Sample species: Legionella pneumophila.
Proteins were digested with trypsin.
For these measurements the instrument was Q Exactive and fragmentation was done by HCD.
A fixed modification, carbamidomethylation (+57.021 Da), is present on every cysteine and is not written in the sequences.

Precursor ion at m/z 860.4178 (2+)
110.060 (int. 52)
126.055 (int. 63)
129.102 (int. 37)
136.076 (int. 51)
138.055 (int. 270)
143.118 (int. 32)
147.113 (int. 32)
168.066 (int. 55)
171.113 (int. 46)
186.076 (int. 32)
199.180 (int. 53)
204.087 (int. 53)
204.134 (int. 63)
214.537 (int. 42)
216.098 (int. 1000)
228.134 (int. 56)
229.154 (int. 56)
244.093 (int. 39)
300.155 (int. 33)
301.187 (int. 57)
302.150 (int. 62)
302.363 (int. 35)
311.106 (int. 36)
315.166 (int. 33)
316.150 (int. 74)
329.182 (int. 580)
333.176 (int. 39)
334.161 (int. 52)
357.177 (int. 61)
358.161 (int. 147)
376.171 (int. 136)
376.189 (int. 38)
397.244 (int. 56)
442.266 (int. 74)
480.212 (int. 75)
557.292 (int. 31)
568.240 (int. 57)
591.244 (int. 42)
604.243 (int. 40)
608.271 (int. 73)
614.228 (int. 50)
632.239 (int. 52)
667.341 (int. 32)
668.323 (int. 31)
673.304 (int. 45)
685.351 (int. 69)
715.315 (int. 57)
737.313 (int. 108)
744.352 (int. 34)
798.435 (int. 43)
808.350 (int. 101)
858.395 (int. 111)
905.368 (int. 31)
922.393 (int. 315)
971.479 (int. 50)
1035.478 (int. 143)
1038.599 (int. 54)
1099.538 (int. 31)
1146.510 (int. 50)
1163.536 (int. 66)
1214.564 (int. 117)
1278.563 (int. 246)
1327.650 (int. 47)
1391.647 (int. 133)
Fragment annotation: [(147.113, "y1"), (204.134, "y2"), (333.176, "y3"), (480.212, "y4"), (608.271, "y5"), (737.313, "y6"), (808.350, "y7"), (922.393, "y8"), (1035.478, "y9"), (1163.536, "y10"), (1278.563, "y11"), (1391.647, "y12"), (216.098, "b2"), (329.182, "b3"), (442.266, "b4"), (557.292, "b5"), (685.351, "b6"), (798.435, "b7"), (129.102, "y1-H2O"), (315.166, "y3-H2O"), (316.150, "y3-NH3"), (591.244, "y5-NH3"), (858.395, "y8-CH4SO"), (905.368, "y8-NH3"), (971.479, "y9-CH4SO"), (1099.538, "y10-CH4SO"), (1146.510, "y10-NH3"), (1214.564, "y11-CH4SO"), (1327.650, "y12-CH4SO"), (744.352, "y13-NH3++"), (667.341, "b6-H2O"), (668.323, "b6-NH3"), (301.187, "a3"), (228.134, "internal-NI"), (244.093, "internal-DQ"), (357.177, "internal-IDQ")]
Assignment: TNIIDQINAEQM[+15.9949]Q[+0.9840]GK [almost certain]
PTMs: oxidation on M12 and deamidation on Q13
Molecular formula: C70H118N20O28S
Calculated mass: 1718.8145 Da
Mass error: +3.8 ppm
Cleavages seen: 13 of 14
Source protein: Large ribosomal subunit protein bL19 (rplS, Q5ZYH7)
Position in protein: 2-16
Neutral mass: 1718.821 Da
Order not shown by the fragments: T1-N2